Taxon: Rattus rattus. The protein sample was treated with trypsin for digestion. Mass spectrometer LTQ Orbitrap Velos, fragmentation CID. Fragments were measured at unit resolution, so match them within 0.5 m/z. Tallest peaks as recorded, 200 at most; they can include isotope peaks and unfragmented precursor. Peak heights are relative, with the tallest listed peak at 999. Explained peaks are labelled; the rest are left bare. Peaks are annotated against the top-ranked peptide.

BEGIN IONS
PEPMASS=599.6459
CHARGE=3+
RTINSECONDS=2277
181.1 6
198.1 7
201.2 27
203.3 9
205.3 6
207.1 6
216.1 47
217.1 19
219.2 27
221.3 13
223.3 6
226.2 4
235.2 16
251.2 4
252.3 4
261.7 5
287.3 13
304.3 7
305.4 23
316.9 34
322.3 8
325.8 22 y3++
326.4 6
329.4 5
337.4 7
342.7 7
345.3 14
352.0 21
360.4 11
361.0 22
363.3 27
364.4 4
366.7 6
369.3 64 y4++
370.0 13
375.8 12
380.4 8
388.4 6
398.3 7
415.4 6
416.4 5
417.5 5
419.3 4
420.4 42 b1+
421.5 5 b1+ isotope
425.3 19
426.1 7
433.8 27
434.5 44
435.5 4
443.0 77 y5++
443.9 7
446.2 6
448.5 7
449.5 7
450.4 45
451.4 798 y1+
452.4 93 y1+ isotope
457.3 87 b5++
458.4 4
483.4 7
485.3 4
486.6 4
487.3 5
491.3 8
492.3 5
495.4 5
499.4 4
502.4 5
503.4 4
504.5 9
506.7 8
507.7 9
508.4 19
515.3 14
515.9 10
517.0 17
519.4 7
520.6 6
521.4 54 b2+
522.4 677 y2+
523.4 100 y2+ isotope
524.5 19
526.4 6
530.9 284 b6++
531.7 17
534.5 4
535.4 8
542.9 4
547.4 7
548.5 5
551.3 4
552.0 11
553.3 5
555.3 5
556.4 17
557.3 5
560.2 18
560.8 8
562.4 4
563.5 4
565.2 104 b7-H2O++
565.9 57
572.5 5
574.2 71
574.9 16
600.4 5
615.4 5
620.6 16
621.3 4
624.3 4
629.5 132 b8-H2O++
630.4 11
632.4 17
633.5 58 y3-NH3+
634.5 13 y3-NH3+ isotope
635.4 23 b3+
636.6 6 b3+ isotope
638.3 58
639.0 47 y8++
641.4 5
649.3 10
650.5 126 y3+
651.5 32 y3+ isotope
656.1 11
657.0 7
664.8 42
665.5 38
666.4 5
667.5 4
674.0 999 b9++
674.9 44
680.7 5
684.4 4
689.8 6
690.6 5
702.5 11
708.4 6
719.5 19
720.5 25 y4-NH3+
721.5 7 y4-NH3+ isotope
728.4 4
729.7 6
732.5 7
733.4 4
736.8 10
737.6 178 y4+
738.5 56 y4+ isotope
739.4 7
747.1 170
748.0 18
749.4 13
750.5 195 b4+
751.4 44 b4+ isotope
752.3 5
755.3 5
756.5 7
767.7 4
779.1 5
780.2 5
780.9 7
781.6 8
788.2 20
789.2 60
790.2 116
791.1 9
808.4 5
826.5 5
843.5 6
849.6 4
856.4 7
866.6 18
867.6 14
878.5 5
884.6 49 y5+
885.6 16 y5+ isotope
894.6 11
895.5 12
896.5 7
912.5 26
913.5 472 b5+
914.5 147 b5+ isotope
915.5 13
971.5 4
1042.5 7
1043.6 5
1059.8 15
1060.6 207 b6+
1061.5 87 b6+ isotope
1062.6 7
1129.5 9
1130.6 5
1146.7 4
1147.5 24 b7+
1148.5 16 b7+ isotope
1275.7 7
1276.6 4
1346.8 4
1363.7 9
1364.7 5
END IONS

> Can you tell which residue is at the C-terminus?
Lysine, symbol K.

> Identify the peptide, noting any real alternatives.
(+304.21)-DTNDYFSQAK(+304.21) - very high, 99%